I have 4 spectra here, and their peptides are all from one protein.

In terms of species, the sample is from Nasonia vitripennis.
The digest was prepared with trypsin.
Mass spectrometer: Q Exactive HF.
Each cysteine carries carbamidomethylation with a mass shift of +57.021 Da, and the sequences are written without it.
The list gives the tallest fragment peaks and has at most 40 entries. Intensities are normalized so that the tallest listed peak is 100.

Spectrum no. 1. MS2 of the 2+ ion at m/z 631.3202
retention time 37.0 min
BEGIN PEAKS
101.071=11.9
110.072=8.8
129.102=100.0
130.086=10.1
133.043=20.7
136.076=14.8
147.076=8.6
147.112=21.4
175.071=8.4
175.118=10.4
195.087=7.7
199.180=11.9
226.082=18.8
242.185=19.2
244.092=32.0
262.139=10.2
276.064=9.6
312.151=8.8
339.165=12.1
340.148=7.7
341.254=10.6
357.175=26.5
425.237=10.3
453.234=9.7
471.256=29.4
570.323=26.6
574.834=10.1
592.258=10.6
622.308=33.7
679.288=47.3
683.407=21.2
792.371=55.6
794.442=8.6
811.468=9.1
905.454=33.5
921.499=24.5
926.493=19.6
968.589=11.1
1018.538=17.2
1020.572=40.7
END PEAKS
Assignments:
mz,ion
101.071,a1
129.102,y1-H2O
130.086,y1-NH3
147.112,y1
226.082,b2-H2O
244.092,b2
262.139,y2
339.165,b3-H2O
340.148,y6 2+
357.175,b3
453.234,y8 2+
592.258,y5
622.308,prec-H2O 2+
679.288,y6
792.371,y7
905.454,y8
1018.538,y9
Best hit: QDIILSNSEDK (99%)

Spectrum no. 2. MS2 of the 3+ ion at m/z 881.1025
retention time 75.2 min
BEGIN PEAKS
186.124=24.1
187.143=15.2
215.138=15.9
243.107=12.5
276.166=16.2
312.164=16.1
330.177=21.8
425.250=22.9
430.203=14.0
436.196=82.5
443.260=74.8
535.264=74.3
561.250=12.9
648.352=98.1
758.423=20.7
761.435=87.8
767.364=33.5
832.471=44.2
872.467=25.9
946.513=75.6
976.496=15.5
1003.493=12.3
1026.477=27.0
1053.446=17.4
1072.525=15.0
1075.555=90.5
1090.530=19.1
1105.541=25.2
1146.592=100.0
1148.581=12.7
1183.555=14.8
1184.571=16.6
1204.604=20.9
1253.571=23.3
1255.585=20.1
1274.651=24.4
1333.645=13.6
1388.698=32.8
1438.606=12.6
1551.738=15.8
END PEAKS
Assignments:
mz,ion
186.124,int. GK
243.107,int. NQ
276.166,y2
312.164,b4-H2O
330.177,b4
425.250,b5-H2O
436.196,y3
443.260,b5
535.264,y4
561.250,int. PAFNM
648.352,y5
758.423,b8
761.435,y6
767.364,y13-H2O 2+
832.471,y7
872.467,b9
946.513,y8
1003.493,b10
1072.525,b11-H2O
1075.555,y9
1090.530,b11
1146.592,y10
1183.555,b22 2+
1274.651,y11
1388.698,y12
1551.738,y13
Best hit: GSGKIPAFNMSYNQAENALLVCTR (99%)

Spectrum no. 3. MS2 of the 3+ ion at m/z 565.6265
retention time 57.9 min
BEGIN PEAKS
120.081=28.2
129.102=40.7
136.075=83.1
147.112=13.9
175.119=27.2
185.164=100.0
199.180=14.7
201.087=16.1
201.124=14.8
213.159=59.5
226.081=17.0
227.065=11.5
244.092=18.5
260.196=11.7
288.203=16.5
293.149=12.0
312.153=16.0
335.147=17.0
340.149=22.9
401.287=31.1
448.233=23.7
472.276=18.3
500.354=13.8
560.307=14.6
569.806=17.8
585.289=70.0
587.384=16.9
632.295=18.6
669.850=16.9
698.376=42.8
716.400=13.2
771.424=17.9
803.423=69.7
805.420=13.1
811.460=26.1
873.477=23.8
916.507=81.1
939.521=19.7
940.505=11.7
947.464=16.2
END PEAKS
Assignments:
mz,ion
175.119,y1
226.081,b2-H2O
227.065,b2-NH3
244.092,b2
293.149,y4 2+
335.147,y2
340.149,b3-NH3
448.233,y3
569.806,y9 2+
585.289,y4
669.850,y11 2+
698.376,y5
811.460,y6
939.521,y7
Best hit: QDIAEAQQLIHICR (99%)

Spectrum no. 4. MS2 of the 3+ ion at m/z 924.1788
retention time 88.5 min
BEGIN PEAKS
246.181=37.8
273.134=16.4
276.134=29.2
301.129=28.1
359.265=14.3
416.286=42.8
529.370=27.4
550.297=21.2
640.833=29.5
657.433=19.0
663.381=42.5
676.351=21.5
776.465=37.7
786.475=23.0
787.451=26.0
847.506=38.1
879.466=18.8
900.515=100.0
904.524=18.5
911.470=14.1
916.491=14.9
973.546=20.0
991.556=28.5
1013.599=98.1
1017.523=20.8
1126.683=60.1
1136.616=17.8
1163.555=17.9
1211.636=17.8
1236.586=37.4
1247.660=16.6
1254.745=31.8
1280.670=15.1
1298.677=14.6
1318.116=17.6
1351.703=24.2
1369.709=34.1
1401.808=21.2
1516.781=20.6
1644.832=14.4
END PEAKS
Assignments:
mz,ion
246.181,y2
276.134,int. FQ
359.265,y3
416.286,y4
529.370,y5
550.297,b5
640.833,b13-H2O 2+
657.433,y6
663.381,b6
676.351,b14-H2O 2+
776.465,b7
786.475,y7
847.506,b8
879.466,b17 2+
900.515,y8
904.524,b9
973.546,b10-H2O
991.556,b10
1013.599,y9
1126.683,y10
1136.616,b11-H2O
1211.636,b12
1254.745,y11
1280.670,b13-H2O
1298.677,b13
1351.703,b14-H2O
1369.709,b14
1401.808,y12
1516.781,b15
1644.832,b16
Best hit: LAIDHILAGSYGSAFQLLNEQLGIVK (99%)

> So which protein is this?
Coatomer subunit alpha (A0A7M7H8T3).

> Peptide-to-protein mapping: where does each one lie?
QDIILSNSEDK (263-273), GSGKIPAFNMSYNQAENALLVCTR (361-384), LAIDHILAGSYGSAFQLLNEQLGIVK (923-948), QDIAEAQQLIHICR (1042-1055).

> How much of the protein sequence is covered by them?
Residue count: 75 covered of 1221 total (6%).